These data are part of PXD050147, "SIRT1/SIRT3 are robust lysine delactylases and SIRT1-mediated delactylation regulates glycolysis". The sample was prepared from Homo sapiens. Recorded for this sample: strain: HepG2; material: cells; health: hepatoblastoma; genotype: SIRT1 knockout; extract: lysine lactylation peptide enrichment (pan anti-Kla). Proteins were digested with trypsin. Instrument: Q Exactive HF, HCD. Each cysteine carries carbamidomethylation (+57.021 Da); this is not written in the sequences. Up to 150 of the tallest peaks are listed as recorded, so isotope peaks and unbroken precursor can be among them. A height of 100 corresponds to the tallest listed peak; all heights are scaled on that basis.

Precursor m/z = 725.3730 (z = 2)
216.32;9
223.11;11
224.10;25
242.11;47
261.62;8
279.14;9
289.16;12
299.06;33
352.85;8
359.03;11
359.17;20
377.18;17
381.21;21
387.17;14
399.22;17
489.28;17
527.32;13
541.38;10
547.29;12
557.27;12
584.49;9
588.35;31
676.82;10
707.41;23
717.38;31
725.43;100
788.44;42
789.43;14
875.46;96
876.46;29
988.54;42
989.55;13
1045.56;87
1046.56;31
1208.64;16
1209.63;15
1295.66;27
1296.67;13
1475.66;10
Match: GPSYGLSREVQEK
Match confidence: high, 99%
Modifications: none
Molecular formula: C62H100N18O22
Share of listed intensity explained: 47%
Bond coverage: 5 of 12
Protein's organism: Homo sapiens
Neutral mass: 1448.731 Da
Annotation: 875.46 = y7, 988.54 = y8, 1045.56 = y9, 1208.64 = y10, 1295.66 = y11, 242.11 = b3, 224.10 = b3-18, 387.17 = b4-18, 557.27 = b6-18, 876.46 = y7 13C, 989.55 = y8 13C, 1046.56 = y9 13C, 1209.63 = y10 13C